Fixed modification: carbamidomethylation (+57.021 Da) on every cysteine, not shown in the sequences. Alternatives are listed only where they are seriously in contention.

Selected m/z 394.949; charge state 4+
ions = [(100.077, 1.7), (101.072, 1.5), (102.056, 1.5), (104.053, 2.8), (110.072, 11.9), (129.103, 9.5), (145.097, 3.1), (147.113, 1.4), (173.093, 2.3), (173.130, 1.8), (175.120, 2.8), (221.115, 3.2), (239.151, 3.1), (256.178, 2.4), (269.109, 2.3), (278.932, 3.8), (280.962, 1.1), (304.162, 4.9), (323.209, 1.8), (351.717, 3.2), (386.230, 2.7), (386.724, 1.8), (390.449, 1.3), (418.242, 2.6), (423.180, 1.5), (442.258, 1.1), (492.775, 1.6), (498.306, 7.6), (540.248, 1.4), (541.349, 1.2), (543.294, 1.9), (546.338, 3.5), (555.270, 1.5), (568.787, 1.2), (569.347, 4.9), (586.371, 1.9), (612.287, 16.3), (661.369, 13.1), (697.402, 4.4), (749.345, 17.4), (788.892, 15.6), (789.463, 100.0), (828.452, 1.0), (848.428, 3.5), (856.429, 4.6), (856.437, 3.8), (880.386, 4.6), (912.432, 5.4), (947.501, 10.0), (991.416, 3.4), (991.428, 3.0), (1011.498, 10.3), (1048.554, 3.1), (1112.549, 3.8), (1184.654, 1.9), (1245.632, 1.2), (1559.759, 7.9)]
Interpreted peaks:
ion	m/z
y(1) +R	175.120
y(2) +E	304.162
y(3)^2+ +H	221.115
y(5) +GG	555.270
y(6) +G	612.287
y(7) +H	749.345
y(8) +M	880.386
y(10)^2+ +AQ	540.248
b(2) +VR	256.178
b(4) +IE	498.306
b(5) +A	569.347
b(6) +Q	697.402
b(11)^2+	568.787
y(9)-17	991.416
b(2)-17	239.151
b(8)-18	947.501
a(5)	541.349
prec-18^4+	390.449
prec^2+	788.892
imm Q	101.072
imm E	102.056
imm M	104.053
imm H	110.072
Top hit: VRIEAQMHGGGHER, probability 99%
Chemical formula: C64H105N25O20S; Order not shown by the fragments: V1-R2, I3-E4

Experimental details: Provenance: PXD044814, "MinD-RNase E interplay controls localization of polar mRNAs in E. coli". Species of origin: Escherichia coli. Cleavage enzyme: trypsin. The data come from Q Exactive Plus. Where isotope peaks gave a fragment's charge, it was converted to its singly charged m/z.